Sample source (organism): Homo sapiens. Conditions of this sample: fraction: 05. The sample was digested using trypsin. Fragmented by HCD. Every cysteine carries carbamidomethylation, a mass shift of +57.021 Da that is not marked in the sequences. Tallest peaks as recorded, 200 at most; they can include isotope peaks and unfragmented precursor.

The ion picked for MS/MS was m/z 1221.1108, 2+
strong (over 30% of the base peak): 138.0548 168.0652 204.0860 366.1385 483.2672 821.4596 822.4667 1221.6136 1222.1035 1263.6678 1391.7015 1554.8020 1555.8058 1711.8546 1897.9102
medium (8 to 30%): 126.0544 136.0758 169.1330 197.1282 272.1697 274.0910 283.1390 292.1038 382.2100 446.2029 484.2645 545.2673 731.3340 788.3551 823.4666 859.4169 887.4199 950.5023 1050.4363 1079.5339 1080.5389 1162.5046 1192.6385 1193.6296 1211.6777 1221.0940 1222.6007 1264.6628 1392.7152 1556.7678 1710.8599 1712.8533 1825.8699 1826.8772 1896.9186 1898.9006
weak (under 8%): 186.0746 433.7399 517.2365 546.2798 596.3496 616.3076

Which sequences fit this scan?
  VPANYADGVYQALEEPQLPNPR (prob. 99%)

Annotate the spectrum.
821.46 [y7], 483.27 [y4], 1555.81 [y13 M+1], 1554.80 [y13], 822.47 [y7 M+1], 1263.67 [y11], 1391.70 [y12], 1264.66 [y11 M+1], 788.36 [b8], 950.50 [y8], 1192.64 [y10], 1710.86 [y15], 731.33 [b7], 283.14 [int(PAN)], 1825.87 [y16], 545.27 [b5], 1079.53 [y9], 446.20 [int(PANY)], 1826.88 [y16 M+1], 382.21 [b4], 1392.72 [y12 M+1], 823.47 [y7 M+2], 1896.92 [y17], 1080.54 [y9 M+1], 887.42 [b9], 272.17 [y2], 136.08 [Imm-Y], 197.13 [b2], 169.13 [a2], 616.31 [b6], 596.35 [y5], 517.24 [int(PANYA)]

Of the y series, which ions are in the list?
y2, y4, y5, y7, y8, y9, y10, y11, y12, y13, y15, y16 and y17.

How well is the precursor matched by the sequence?
Calculated m/z: 1221.1084; error: +1.9 ppm.